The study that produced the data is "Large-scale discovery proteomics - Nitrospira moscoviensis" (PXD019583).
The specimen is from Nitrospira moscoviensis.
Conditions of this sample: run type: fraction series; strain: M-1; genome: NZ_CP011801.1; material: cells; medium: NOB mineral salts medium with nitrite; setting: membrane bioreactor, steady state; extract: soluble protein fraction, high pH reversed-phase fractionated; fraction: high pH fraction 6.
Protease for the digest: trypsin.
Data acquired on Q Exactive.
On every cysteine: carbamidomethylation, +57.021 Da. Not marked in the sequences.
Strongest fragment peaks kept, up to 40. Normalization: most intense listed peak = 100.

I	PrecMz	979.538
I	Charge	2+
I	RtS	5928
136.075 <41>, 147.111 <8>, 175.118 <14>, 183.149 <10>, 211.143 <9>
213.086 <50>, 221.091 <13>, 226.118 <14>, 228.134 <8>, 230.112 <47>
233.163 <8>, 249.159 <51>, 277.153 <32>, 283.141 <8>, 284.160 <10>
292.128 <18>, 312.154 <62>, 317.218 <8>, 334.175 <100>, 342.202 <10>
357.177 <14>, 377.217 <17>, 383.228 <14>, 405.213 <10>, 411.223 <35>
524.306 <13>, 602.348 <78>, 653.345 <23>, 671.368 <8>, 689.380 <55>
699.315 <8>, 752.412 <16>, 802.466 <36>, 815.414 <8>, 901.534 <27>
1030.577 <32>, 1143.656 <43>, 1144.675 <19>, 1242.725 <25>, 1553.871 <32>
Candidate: IYGAPDVVIEVLSPSTGLK
Certainty: 0.99
Molecular formula: C90H148N20O28
Intensity explained: 82%
Bonds covered: 12 of 18
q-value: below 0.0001
Taxon: Nitrospira moscoviensis
Residues the ladder does not order: I1-Y2, P5-V7, P14-T16, G17-L18
What each peak is:
136.075 → imm Y
147.111 → y(1)
213.086 → int. PD
221.091 → int. YG
226.118 → int. GAP
249.159 → a(2)
277.153 → b(2)
292.128 → int. YGA
312.154 → int. PDV
317.218 → y(3)
334.175 → b(3)
342.202 → int. VIE
377.217 → a(4)
405.213 → b(4)
411.223 → int. PDVV
524.306 → int. PDVVI
602.348 → y(6)
653.345 → int. PDVVIE
671.368 → y(7)-H2O
689.380 → y(7)
802.466 → y(8)
901.534 → y(9)
1030.577 → y(10)
1143.656 → y(11)
1242.725 → y(12)
1553.871 → y(15)